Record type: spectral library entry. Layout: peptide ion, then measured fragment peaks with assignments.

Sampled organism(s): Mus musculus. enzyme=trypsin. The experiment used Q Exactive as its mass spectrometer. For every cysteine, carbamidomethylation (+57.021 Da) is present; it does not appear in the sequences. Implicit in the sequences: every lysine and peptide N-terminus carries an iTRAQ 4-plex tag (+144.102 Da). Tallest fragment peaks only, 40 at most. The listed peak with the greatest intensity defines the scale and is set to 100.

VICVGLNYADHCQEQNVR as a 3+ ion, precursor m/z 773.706
110.071|79[imm(H)] 133.043|24[imm(C(cam))] 136.076|70[imm(Y)]
145.108|63[cleaved tag] 175.119|54[y1] 216.183|29[a1]
225.098|12[internal-DH-CO] 232.111|36[internal-CV-CO] 244.177|65[b1]
250.119|18 253.093|21[internal-DH] 260.106|16[internal-CV]
274.122|21[internal-IC] 274.187|13[y2] 285.155|13[internal-GLN]
298.097|15[internal-HC] 317.127|34[internal-CVG] 357.261|39[b2]
373.190|13[internal-ICV] 388.230|16[y3] 426.283|49
430.212|12[internal-ICVG] 489.298|24[a3] 516.289|47[y4]
517.292|80[b3] 525.352|20 535.743|16[y8(2+)]
616.361|29[b4] 645.332|29[y5] 673.383|88[b5]
741.403|16 756.363|16[y6-NH3] 786.466|22[b6]
900.510|22[b7] 916.396|15[y7-NH3] 933.421|100[y7]
1070.479|88[y8] 1185.505|36[y9] 1256.542|28[y10]
1419.608|15[y11]
Probability: 0.99

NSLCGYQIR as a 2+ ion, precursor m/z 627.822
136.076|19[imm(Y)] 145.108|49[cleaved tag] 158.092|9[y1-NH3]
175.119|41[y1] 216.146|9 231.157|7[a1]
232.141|12 259.152|15[b1] 264.182|7
291.215|41 292.178|22 346.184|13[b2]
379.210|7 416.262|7[y3] 420.257|16
431.274|9[a3] 444.260|7 450.248|9
459.268|11[b3] 463.298|7 512.262|10
515.295|7 533.342|7 578.307|9
579.309|10 604.384|7 605.384|7
619.307|12 636.346|17[y5] 675.414|6
676.323|12[b5] 676.418|10 796.378|34[y6]
839.384|9[b6] 875.518|7 909.462|13[y7]
996.492|44[y8] 1093.506|14 1109.615|17
1110.532|100
Probability: 0.99

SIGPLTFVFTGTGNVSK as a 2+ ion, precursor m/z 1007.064
130.329|17 136.076|19 145.109|56[cleaved tag]
175.119|34 180.710|18 204.146|36[a1]
228.183|40 232.140|100[b1] 249.123|22[internal-TF]
263.102|23 291.214|77[y1] 294.182|21
317.229|27[a2] 345.225|55[b2] 378.246|91[y2]
402.246|90[b3] 477.315|21[y3] 499.757|18
584.390|24[a5] 586.296|31 598.269|17
612.386|29[b5] 648.381|40[y5] 695.421|35[b6-H2O]
746.085|19 771.199|22 806.452|39[y7]
818.470|18 842.494|22[b7-H2O] 848.392|43
907.497|32[y8] 962.474|29 1015.846|20
1054.567|39[y9] 1067.515|19 1143.279|17
1153.638|27[y10] 1286.029|21 1336.418|17
1551.486|21
Probability: 0.99